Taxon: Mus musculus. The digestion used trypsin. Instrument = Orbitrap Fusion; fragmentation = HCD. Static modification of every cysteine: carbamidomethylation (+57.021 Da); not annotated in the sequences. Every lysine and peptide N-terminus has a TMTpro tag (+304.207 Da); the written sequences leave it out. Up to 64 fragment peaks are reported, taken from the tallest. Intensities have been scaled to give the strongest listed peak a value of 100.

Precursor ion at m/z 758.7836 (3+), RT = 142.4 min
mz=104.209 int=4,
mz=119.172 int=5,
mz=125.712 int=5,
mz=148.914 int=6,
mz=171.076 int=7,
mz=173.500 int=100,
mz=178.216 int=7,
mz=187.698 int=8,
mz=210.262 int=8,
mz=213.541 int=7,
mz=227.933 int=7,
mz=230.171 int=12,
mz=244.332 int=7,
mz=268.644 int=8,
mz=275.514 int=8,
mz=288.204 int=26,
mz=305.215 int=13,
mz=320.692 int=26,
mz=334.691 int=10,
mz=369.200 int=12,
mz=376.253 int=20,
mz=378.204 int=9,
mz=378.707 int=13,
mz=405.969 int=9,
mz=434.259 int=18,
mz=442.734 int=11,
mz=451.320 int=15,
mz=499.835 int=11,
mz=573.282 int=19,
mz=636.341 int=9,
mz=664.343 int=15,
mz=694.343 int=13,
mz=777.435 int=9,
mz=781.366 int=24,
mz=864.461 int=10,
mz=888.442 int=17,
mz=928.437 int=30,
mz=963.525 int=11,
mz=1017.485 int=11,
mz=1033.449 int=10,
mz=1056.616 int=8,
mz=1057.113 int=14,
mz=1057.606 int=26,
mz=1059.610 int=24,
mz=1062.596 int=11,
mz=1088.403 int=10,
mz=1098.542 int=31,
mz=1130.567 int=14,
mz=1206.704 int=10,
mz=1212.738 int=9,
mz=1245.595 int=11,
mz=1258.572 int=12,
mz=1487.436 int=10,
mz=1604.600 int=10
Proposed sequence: ACQLSVVVDDKK (prob. 99%)
Theoretical neutral mass: 2273.3235 Da
Precursor mass error: +2.4 ppm
Backbone bonds with an ion: 8 of 11
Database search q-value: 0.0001
Organism: Mus musculus
Observed mass: 2273.329 Da
Order not shown by the fragments: C2-Q3, V8-D9, D10-K11
Marked peaks:
451.32 → y1
499.84 → y3²⁺
1212.74 → y5
376.25 → b1
664.34 → b3
777.44 → b4
864.46 → b5
963.53 → b6
1062.60 → b7
636.34 → a3
305.22 → intact tag